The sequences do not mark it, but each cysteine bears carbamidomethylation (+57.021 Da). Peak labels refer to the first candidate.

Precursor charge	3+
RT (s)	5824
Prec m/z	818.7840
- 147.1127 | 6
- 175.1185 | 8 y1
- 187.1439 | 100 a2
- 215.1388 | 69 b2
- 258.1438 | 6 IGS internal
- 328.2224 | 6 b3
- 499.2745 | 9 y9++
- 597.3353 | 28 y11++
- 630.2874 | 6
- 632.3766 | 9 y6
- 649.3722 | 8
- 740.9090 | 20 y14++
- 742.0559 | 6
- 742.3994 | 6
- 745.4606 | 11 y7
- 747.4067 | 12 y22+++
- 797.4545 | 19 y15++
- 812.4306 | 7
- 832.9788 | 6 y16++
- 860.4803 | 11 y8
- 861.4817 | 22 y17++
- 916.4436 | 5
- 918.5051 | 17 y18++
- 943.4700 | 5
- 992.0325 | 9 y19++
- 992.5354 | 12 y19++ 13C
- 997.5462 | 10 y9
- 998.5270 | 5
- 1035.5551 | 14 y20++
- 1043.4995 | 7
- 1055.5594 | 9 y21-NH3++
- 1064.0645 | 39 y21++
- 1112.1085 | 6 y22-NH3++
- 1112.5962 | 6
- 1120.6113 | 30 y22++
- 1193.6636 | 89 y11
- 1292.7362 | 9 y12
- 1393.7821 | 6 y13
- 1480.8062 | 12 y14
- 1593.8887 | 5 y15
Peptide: TIIGSFNGALSTVPVHDLGSTVIR
How sure: 0.99
Alternative assignments: none found
Modified residues: none | Chemical formula: C109H180N30O34 | Error: +1.0 ppm | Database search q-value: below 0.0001 | From protein: Acetyl-CoA acetyltransferase 2 (ACAT2, Q17QI3) | Location: 16-39 | Order taken from the database: T1-I2, P14-V15, G19-I23

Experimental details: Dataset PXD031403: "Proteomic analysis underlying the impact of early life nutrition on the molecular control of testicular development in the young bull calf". Sample origin: Bos taurus. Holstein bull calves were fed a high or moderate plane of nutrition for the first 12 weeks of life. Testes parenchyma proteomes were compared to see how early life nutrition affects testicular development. Digest: trypsin. Fragmentation: HCD; instrument: Q Exactive.